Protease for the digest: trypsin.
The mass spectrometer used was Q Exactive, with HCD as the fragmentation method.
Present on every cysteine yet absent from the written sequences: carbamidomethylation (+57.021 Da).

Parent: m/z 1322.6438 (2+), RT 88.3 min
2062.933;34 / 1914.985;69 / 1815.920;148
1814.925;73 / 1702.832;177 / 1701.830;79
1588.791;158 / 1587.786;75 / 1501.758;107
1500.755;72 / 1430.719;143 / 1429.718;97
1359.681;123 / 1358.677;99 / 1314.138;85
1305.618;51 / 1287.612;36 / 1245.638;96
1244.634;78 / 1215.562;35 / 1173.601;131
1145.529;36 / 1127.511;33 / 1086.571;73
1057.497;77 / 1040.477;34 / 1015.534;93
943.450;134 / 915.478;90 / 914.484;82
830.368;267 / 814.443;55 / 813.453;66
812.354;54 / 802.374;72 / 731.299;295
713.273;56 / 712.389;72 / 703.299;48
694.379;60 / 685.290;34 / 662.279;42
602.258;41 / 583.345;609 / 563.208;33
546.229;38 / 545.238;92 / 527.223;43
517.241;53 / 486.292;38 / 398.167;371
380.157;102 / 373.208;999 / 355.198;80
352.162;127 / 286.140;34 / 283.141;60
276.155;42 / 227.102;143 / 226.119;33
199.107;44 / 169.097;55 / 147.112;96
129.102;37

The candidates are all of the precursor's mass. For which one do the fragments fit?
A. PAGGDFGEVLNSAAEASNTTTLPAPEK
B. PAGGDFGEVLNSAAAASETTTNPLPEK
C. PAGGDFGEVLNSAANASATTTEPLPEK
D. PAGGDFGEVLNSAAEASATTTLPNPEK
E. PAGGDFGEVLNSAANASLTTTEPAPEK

Result: C, PAGGDFGEVLNSAANASATTTEPLPEK. In terms of matched b and y ions, the counts are 20 for A, 22 for B, 28 for C, 20 for D and 23 for E.

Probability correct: 0.99
Labelled peaks:
y3: 373.208
y5: 583.345
b5: 398.167
b8: 731.299
b9: 830.368
y18 isotope: 1815.920
int. EP: 227.102
y14 isotope: 1430.719
b10: 943.450
y11: 1173.601
y13 isotope: 1359.681
y15 isotope: 1501.758
b5-H2O: 380.157
y13: 1358.677
y14: 1429.718
y1: 147.112
y12 isotope: 1245.638
y9: 1015.534
b6: 545.238
precursor-NH3++: 1314.138
y8: 914.484
y3-H2O: 355.198
y17: 1701.830
y12: 1244.634
b11: 1057.497
y16: 1587.786
y10: 1086.571
y18: 1814.925
y6: 712.389
a9: 802.374
y15: 1500.755
b4: 283.141
y6-H2O: 694.379
b2: 169.097
b9-H2O: 812.354
a6: 517.241
int. EP-CO: 199.107
b6-H2O: 527.223
y2: 276.155
b7: 602.258
y4: 486.292
y1-H2O: 129.102
b13: 1215.562
b11-NH3: 1040.477
int. GEV: 286.140
b12-NH3: 1127.511
b3: 226.119